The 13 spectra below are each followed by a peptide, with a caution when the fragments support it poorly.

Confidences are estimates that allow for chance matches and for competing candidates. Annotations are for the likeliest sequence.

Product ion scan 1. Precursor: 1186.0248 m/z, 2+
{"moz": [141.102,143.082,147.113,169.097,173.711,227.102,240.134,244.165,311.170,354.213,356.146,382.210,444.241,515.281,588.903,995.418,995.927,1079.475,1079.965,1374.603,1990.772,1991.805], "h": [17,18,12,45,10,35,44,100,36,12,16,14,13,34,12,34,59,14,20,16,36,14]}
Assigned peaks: none
Candidate sequences: no peptide assigned

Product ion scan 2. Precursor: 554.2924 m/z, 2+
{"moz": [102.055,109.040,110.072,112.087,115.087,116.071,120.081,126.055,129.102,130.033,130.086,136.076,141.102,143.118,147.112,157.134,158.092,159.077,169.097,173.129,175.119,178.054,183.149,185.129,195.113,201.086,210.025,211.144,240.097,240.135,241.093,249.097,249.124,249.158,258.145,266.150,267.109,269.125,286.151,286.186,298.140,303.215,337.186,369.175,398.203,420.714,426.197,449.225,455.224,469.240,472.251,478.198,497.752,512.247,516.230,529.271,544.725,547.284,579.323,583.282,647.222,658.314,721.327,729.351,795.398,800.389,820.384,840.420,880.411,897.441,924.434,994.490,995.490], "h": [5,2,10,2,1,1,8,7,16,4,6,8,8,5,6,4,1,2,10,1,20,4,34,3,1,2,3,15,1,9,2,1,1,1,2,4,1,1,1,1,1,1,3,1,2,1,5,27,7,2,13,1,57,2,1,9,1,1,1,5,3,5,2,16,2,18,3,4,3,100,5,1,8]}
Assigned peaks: y8 (897.441) | y9++ (497.752) | a2 (183.149) | y8++ (449.225) | y1 (175.119) | y7 (800.389) | y6 (729.351) | b2 (211.144) | y4 (472.251) | internal-PA (169.097) | internal-PAA (240.135) | internal-PA-CO (141.102) | y4-NH3 (455.224) | y5 (658.314) | imm. E (102.055) | internal-PAAE[Carbamidomethyl] (426.197) | internal-PPA (266.150) | y8-NH3 (880.411) | internal-PPAA (337.186) | imm. R-NH3 (112.087) | internal-AE (201.086) | internal-PP (195.113) | y2-H2O (286.151) | internal-PAE (298.140) | y9 (994.490) | y1-NH3 (158.092)
Candidate sequences:
1) LPPAAE[Carbamidomethyl]PAER	low, 60%
2) LPPAAEPAE[Carbamidomethyl]R	very low, 10%
The doubt is over which residue is modified.

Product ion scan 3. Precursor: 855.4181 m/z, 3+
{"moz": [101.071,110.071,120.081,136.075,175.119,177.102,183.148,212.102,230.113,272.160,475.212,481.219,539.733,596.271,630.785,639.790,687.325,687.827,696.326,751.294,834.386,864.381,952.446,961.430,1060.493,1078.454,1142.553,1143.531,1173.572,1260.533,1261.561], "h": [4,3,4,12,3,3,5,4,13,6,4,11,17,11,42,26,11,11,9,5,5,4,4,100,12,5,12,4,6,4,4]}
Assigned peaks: y7 (961.430) | b11-H2O++ (630.785) | b11++ (639.790) | b9++ (539.733) | y8 (1060.493) | imm. Y (136.075) | y7++ (481.219) | b12-NH3++ (687.827) | b10++ (596.271) | b12-H2O++ (687.325) | b12++ (696.326) | y9 (1173.572) | y5 (751.294) | b7 (834.386) | b9 (1078.454) | imm. F (120.081) | y6 (864.381) | b11-NH3 (1261.561) | b8++ (475.212) | imm. Q (101.071) | y1 (175.119) | imm. H (110.071)
Candidate sequences:
1) [Carbamidomethyl]-GFGKYSHDELSILVPLQQC[Carbamidomethyl]C[Carbamidomethyl]R	low, 40%
2) GFGKYSH[Carbamidomethyl]DELSILVPLQQC[Carbamidomethyl]C[Carbamidomethyl]R	very low, 25%
3) GFGK[Carbamidomethyl]YSHDELSILVPLQQC[Carbamidomethyl]C[Carbamidomethyl]R	very low, 5%
The doubt is over which residue is modified.

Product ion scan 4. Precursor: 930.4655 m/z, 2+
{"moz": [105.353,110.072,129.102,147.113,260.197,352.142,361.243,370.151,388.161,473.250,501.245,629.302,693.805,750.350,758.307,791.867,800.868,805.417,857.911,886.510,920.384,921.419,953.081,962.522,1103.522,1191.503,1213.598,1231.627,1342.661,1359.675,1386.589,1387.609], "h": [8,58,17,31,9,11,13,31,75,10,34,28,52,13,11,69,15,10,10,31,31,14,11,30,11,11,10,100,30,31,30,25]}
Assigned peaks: y11 (1231.627) | b3 (388.161) | b14-H2O++ (791.867) | imm. H (110.072) | b12++ (693.805) | b4 (501.245) | y12 (1359.675) | y1 (147.113) | b3-H2O (370.151) | y8 (962.522) | y12-NH3 (1342.661) | b12 (1386.589) | b5 (629.302) | y1-H2O (129.102) | b14++ (800.868) | y3 (361.243) | b13++ (750.350) | y14++ (805.417) | y8-NH3++ (473.250) | y2 (260.197)
Candidate sequences:
1) YSHLQPGDHLTDITLK plus a sodium ion in place of a proton (+21.982 Da), site not determined	high, 90%
Organism: Homo sapiens

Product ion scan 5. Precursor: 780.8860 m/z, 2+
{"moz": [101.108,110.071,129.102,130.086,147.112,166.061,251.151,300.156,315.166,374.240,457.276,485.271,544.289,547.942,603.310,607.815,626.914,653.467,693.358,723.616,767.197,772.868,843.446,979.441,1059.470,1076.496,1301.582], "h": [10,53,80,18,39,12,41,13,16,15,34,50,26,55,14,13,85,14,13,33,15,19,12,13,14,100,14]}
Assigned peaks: y9 (1076.496) | y1-H2O (129.102) | b5 (485.271) | y1 (147.112) | a5 (457.276) | y1-NH3 (130.086) | b3 (315.166) | y3 (374.240) | y5 (603.310) | y9-NH3 (1059.470) | b12 (1301.582) | internal-EGL (300.156) | y8 (979.441) | b8 (843.446) | a1 (101.108)
Candidate sequences:
1) KGEGLPNFDNN[Deamidated]NIK	moderate, 80%
2) KGEGLPNFDN[Deamidated]NNIK	very low, 15%
The doubt is over which residue is modified.
Organism: Homo sapiens

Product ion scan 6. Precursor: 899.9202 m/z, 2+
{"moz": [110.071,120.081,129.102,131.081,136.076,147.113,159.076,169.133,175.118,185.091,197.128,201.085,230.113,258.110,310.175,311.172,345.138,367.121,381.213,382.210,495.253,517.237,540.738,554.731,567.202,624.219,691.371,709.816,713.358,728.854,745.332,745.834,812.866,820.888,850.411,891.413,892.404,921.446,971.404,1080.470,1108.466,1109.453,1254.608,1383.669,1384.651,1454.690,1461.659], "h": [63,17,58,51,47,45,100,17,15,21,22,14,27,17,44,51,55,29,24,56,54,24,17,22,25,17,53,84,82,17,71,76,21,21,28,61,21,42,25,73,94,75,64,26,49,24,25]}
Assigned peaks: b2 (159.076) | b11 (1108.466) | b14++ (709.816) | b15++ iso1 (745.834) | a11 (1080.470) | b15++ (745.332) | imm. H (110.071) | precursor-NH3++ (891.413) | y1-H2O (129.102) | internal-PVNA (382.210) | b4 (345.138) | y4 (495.253) | y6 (691.371) | internal-PVN (311.172) | a2 (131.081) | imm. Y (136.076) | y1 (147.113) | y2 (310.175) | b3 (230.113) | y12 (1383.669) | b6 (567.202) | b10 (971.404) | y3 (381.213) | y13 (1454.690) | internal-PV (197.128) | b11++ (554.731) | y15++ (820.888) | internal-PV-CO (169.133) | internal-AAD (258.110) | b7 (624.219)
Candidate sequences:
1) SAADAEGYLAHPVNAYK plus a sodium ion in place of a proton (+21.982 Da), site not determined	high, 90%
Organism: Homo sapiens

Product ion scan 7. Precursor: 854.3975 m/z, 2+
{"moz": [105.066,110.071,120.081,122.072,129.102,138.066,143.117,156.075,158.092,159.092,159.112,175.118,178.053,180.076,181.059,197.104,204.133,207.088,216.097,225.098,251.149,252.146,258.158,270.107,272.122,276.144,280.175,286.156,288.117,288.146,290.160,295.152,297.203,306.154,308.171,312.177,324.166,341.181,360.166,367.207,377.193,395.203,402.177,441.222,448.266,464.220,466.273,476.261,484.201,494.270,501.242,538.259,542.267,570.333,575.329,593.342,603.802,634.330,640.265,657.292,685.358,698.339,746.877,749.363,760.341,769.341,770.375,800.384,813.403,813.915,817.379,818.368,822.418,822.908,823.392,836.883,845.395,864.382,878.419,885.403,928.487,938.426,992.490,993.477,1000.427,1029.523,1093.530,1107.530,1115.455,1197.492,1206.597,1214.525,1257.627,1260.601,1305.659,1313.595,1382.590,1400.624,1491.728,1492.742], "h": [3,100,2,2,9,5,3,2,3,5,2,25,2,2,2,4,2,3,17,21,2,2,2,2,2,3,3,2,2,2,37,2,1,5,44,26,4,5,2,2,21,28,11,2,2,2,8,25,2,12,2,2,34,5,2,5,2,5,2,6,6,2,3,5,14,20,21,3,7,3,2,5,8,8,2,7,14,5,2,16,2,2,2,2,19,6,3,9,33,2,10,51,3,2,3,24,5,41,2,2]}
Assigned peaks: imm. H (110.071) | y10 (1214.525) | b3 (308.171) | y12 (1400.624) | b3-H2O (290.160) | y4 (542.267) | y9 (1115.455) | b4 (395.203) | y2 (312.177) | b5-H2O (476.261) | y1 (175.118) | y11 (1313.595) | b4-H2O (377.193) | internal-HS (225.098) | y6 (770.375) | y13++ (769.341) | y8 (1000.427) | y7 (885.403) | precursor-H2O++ (845.395) | y13-H2O++ (760.341) | b5 (494.270) | a5 (466.273) | y5 (657.292) | b6 (593.342) | internal-HSV-H2O (306.154) | internal-HSV (324.166) | internal-HS-CO (197.104) | a3 (280.175) | internal-HS-H2O (207.088) | a2 (143.117) | y1-NH3 (158.092) | y14-NH3++ (817.379) | y3 (441.222) | y10-NH3 (1197.492) | a4 (367.207) | y2-NH3 (295.152) | y5-NH3 (640.265) | b8 (823.392) | b6-H2O (575.329) | b9 (938.426) | internal-LH (251.149)
Candidate sequences:
1) GLHSVVDDDLDTEHR	very high, 99%
Error: -3.2 ppm
Matched intensity: 75%
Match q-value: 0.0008
Organism: Homo sapiens
Termini: one end was not made by the enzyme

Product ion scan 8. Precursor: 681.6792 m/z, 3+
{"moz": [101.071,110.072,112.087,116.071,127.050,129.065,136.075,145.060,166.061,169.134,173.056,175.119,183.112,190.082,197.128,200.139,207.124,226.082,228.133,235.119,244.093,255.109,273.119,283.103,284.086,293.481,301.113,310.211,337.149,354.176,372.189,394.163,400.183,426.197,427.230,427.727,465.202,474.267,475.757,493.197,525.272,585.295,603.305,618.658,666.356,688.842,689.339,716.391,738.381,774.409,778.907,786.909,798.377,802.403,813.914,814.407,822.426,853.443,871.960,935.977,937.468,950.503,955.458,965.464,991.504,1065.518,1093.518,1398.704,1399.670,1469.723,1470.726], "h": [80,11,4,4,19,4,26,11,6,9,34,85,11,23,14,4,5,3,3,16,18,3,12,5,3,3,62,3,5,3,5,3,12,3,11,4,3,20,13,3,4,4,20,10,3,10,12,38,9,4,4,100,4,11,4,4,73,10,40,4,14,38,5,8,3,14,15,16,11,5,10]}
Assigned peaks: none
Candidate sequences: no reliable match

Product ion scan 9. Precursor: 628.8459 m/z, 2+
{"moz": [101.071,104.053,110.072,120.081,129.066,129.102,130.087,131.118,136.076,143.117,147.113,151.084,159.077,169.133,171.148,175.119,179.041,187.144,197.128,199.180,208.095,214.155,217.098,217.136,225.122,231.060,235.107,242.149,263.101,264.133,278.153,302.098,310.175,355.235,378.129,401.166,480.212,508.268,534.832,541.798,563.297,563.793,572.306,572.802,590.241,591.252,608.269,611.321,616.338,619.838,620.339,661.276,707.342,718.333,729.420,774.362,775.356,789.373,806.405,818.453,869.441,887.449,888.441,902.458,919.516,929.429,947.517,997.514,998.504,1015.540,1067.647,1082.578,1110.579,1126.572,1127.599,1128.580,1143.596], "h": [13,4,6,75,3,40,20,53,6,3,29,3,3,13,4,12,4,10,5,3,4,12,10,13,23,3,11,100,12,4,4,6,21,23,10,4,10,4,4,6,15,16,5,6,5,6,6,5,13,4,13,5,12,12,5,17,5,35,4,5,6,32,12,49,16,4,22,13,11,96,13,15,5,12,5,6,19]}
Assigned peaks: b2 (242.149) | y8 (1015.540) | y7 (902.458) | y1-H2O (129.102) | y6 (789.373) | y1 (147.113) | b2-NH3 (225.122) | b3 (355.235) | b8 (947.517) | y2 (310.175) | y1-NH3 (130.087) | y9 (1143.596) | a8 (919.516) | y9-NH3++ (563.793) | y9-H2O++ (563.297) | a9 (1082.578) | precursor-NH3++ (620.339) | imm. Q (101.071) | y9-NH3 (1126.572) | a2 (214.155) | y5 (718.333) | y8-NH3 (998.504) | imm. Y (136.076) | y4 (590.241) | y9++ (572.306) | b9 (1110.579) | y8++ (508.268) | precursor-H2O++ (619.838)
Candidate sequences:
1) LQLLAKEEYK with a sodium ion in place of a proton (+21.982 Da); the site is not settled	high, 90%
Organism: Homo sapiens

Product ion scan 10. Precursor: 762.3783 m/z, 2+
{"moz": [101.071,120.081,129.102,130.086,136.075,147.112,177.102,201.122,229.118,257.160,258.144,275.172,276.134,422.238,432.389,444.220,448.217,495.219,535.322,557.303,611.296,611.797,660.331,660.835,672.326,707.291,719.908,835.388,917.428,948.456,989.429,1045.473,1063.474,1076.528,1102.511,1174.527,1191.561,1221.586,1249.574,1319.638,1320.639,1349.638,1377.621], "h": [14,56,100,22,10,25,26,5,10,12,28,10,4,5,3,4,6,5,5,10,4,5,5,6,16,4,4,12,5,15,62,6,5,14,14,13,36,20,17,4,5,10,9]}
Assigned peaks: y1-H2O (129.102) | b8 (989.429) | imm. F (120.081) | y9 (1191.561) | y2-NH3 (258.144) | a2 (177.102) | y1 (147.112) | y1-NH3 (130.086) | a10 (1221.586) | b10 (1249.574) | y5 (672.326) | y8 (1076.528) | b9 (1102.511) | imm. Q (101.071) | y9-NH3 (1174.527) | y6 (835.388) | y2-H2O (257.160) | y2 (275.172) | imm. Y (136.075) | a11 (1349.638) | b11 (1377.621) | y10++ iso1 (660.835) | b4 (448.217) | y3 (422.238) | y10++ (660.331) | y10 iso1 (1320.639) | y4 (535.322) | b8++ (495.219) | y10 (1319.638) | internal-FQ (276.134)
Candidate sequences:
1) GFKDQIYDIFQK with a sodium ion in place of a proton (+21.982 Da); the site is not settled	high, 90%
Organism: Homo sapiens

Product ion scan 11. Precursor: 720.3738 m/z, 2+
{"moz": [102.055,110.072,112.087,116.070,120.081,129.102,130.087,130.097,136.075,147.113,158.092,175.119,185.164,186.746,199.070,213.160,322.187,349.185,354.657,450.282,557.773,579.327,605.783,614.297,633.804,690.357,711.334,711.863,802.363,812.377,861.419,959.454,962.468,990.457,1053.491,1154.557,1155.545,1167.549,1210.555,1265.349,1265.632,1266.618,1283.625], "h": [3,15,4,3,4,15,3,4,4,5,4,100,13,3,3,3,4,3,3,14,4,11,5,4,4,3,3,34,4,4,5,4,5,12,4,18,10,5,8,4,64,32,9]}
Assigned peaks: none
Candidate sequences: no peptide assigned

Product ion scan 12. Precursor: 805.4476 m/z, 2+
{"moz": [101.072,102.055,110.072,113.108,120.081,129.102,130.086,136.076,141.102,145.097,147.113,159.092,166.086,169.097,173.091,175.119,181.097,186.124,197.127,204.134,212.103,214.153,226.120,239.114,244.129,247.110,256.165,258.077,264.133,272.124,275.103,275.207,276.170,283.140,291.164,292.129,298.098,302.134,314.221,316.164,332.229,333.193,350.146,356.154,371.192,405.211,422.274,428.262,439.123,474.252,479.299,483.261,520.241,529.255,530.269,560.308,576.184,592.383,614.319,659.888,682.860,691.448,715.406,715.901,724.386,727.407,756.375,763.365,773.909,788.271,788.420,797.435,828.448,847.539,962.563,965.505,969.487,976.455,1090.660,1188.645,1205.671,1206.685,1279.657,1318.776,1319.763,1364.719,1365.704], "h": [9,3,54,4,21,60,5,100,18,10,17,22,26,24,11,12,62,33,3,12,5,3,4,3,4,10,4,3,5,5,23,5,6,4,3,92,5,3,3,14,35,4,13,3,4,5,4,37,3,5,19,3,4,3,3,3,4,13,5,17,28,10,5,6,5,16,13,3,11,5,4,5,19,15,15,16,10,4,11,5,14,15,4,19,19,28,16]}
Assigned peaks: imm. Y (136.076) | b2 (292.129) | y1-H2O (129.102) | y2 (332.229) | b2-NH3 (275.103) | imm. F (120.081) | y3 (479.299) | y11 (1318.776) | y1 (147.113) | y11++ (659.888) | y8 (962.563) | y7 (847.539) | y10 (1205.671) | y4 (592.383) | y9 (1090.660) | y5 (691.448) | imm. Q (101.072) | y12-NH3++ (715.406) | b3 (405.211) | y1-NH3 (130.086) | a2 (264.133) | internal-DGV (272.124) | y10-NH3 (1188.645) | b4 (520.241) | internal-DGVV (371.192) | internal-GVV (256.165) | b6 (763.365) | y2-H2O (314.221)
Candidate sequences:
1) YQLDKDGVVLFK[Carbamidomethyl]K	moderate, 75%

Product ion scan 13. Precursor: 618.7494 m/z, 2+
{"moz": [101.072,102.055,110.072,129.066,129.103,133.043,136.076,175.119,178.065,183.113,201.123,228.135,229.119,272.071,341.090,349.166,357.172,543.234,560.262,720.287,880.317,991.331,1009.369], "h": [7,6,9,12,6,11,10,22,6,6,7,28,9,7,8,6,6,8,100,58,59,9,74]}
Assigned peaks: y4 (560.262) | y7 (1009.369) | y6 (880.317) | y5 (720.287) | b3 (228.135) | y1 (175.119) | b2 (129.066) | imm. C(cam) (133.043) | internal-VE (229.119) | y4-NH3 (543.234) | internal-VE-CO (201.123) | a2 (101.072) | b4 (357.172) | y2 (349.166) | imm. E (102.055)
Candidate sequences:
1) GAVEC[Carbamidomethyl]C[Carbamidomethyl]PNC[Propionamide]R	moderate, 75%

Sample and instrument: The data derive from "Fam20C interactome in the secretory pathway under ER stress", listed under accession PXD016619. Sample origin: Homo sapiens. The study asks how the secretory pathway kinase Fam20C acts during ER stress. HepG2 cells expressing FLAG-tagged Fam20C were treated with DMSO or thapsigargin, and Fam20C-interacting proteins were immunoprecipitated and identified by LC-MS/MS. PDI immunoprecipitates were also analysed to map phosphorylation sites. Anti-FLAG immunoprecipitation from HepG2 lysates, SDS-PAGE, in-gel trypsin digestion; nano-LC on C18 column, Q Exactive, data-dependent top-20 HCD, positive mode. Conditions of this sample: strain: HepG2; material: cells; genotype: FLAG-tagged Fam20C overexpression; extract: anti-FLAG immunoprecipitation, in-gel digest. The proteins underwent trypsin digestion. Instrument used: Q Exactive. Fragmentation used: HCD.